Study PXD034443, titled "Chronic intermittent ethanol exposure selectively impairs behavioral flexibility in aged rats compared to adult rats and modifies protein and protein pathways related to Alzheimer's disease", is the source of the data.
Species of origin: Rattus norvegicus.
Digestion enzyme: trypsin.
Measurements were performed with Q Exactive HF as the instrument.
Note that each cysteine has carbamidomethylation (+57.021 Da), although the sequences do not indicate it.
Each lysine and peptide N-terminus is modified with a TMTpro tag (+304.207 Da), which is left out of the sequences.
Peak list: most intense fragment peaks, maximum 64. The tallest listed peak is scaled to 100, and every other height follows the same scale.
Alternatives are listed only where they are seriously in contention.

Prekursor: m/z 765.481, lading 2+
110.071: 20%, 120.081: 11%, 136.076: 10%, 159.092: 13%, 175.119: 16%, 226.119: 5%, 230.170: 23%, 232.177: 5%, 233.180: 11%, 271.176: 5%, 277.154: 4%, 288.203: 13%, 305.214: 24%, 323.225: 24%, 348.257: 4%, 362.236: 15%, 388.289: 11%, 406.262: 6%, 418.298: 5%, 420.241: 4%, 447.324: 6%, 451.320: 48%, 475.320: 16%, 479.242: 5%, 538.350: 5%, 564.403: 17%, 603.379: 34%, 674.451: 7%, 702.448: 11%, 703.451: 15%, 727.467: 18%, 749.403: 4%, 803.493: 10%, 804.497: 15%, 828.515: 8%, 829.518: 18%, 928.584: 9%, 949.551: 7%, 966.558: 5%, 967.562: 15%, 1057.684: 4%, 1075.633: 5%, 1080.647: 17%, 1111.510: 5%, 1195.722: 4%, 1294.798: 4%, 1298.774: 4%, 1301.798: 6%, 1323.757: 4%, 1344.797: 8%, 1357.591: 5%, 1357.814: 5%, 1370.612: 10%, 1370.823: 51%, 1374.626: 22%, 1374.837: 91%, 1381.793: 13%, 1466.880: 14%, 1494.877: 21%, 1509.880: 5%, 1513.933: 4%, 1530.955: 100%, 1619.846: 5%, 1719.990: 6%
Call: GLQVTYLK
Estimated probability: 99%
Other possibilities: none close
Mods: only the fixed ones; Molecular formula: C59[13C]14H122N12[15N]4O18; Explained intensity: 25%; Cleavages seen: 7 of 7; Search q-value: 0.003; Order taken from the database: none
Fragment annotation: 451.320 [y1]; 564.403 [y2]; 727.467 [y3]; 828.515 [y4]; 362.236 [b1]; 475.320 [b2]; 603.379 [b3]; 702.448 [b4]; 803.493 [b5]; 966.558 [b6]; 447.324 [a2]; 674.451 [a4]; 136.076 [imm(Y)]; 305.214 [whole tag]